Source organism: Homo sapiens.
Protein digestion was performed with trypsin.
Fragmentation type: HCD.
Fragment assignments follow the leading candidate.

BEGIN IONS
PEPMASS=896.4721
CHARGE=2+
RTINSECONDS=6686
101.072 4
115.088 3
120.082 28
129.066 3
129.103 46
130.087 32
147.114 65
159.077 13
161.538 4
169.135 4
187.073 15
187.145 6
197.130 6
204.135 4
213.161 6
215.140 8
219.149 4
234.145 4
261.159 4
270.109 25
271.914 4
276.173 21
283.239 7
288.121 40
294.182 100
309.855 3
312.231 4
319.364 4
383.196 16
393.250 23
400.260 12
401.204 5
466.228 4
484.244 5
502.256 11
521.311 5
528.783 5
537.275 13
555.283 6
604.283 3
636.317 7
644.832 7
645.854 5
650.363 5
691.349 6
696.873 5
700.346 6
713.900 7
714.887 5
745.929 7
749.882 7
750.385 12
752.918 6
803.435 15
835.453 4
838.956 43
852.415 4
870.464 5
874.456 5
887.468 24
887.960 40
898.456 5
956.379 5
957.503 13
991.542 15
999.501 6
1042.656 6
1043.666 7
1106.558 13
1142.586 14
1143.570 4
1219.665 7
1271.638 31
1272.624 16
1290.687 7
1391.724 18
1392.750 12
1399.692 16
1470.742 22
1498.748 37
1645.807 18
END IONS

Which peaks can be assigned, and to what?
immonium Q 101.072, immonium F 120.082, y1-H2O 129.103, y1-NH3 130.087, y1 147.114, a2 159.077, b2 187.073, int(TL-CO) 187.145, int(TL-H2O) 197.130, int(TL) 215.140, b3-H2O 270.109, y2-H2O 276.173, b3 288.121, y2 294.182, b4-H2O 383.196, y3 393.250, b4 401.204, b5-H2O 484.244, b5 502.256, y4 521.311, b6-H2O 555.283, b12 2+ 636.317, y11 2+ 645.854, y5 650.363, b13-H2O 2+ 691.349, b13 2+ 700.346, b14 2+ 749.882, b14 2+ 13C 750.385, y13 2+ 752.918, y14 2+ 803.435, y15 2+ 838.956, prec-H2O 2+ 887.468, prec-NH3 2+ 887.960, b9 957.503, y8 991.542, y9 1106.558, b11 1142.586, y10 1219.665, b12 1271.638, y11 1290.687, y12 1391.724, b13 1399.692, b14 1498.748, b15 1645.807

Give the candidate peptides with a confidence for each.
DATLTALDRGQQ[Deamidated]QVFK 90%; or DATLTALDRGQ[Deamidated]QQVFK 10%
Too few site-determining ions to place the modification firmly.